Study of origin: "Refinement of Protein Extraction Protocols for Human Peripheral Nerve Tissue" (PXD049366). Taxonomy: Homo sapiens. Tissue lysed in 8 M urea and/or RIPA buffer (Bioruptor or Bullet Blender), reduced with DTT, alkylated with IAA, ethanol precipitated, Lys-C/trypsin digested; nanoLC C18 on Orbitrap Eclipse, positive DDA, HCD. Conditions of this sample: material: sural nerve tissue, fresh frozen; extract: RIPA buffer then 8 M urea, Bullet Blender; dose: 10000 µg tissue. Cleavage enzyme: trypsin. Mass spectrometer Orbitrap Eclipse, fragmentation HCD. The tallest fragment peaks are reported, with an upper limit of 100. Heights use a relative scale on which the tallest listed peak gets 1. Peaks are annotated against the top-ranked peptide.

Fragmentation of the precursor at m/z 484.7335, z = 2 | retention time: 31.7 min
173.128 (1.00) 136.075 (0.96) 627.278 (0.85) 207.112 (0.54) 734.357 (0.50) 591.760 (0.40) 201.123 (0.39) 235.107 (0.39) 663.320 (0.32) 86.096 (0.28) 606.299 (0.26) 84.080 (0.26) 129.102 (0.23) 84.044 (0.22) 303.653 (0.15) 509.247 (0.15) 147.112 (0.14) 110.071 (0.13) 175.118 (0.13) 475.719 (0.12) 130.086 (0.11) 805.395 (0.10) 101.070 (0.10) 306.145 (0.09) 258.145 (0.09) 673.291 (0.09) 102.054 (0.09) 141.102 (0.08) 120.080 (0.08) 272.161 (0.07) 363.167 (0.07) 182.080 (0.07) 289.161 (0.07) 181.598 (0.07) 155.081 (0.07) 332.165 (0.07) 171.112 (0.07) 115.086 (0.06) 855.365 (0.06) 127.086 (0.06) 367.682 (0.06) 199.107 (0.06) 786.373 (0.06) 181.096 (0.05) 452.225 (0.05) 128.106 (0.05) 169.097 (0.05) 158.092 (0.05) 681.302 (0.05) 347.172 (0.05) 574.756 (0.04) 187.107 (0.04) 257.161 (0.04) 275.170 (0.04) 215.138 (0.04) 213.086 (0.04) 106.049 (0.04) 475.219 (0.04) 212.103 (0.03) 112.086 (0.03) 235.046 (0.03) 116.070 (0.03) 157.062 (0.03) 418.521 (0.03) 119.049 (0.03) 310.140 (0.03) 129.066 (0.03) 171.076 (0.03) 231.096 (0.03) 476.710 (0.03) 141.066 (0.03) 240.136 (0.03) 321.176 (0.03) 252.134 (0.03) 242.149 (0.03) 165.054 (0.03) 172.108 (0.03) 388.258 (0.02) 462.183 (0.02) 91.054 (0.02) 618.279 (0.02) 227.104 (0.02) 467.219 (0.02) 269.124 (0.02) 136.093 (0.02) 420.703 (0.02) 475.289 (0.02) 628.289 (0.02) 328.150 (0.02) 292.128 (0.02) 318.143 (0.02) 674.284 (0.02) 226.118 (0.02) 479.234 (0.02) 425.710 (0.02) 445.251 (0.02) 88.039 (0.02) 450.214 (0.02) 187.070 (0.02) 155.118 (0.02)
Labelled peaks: 112.09 imm R-NH3; 136.08 imm Y; 158.09 y1-NH3; 175.12 y1; 207.11 a2; 212.10 int. GPG; 226.12 int. AGP; 235.11 b2; 289.16 y3; 303.65 y6++; 306.15 b3; 318.14 int. PGY; 332.17 y7++; 363.17 b4; 367.68 y8++; 452.23 y4; 509.25 y5; 606.30 y6; 663.32 y7; 734.36 y8; 805.40 y9
Call: YAAGPGYGGR - almost certain, 99%
Modifications: none; Formula: C43H61N13O13; Calculated monoisotopic mass: 967.4512 Da; From protein: Lipoma-preferred partner (LPP, Q93052); Residues: 301-310; Taxon: Homo sapiens; Stretches of unproven order: none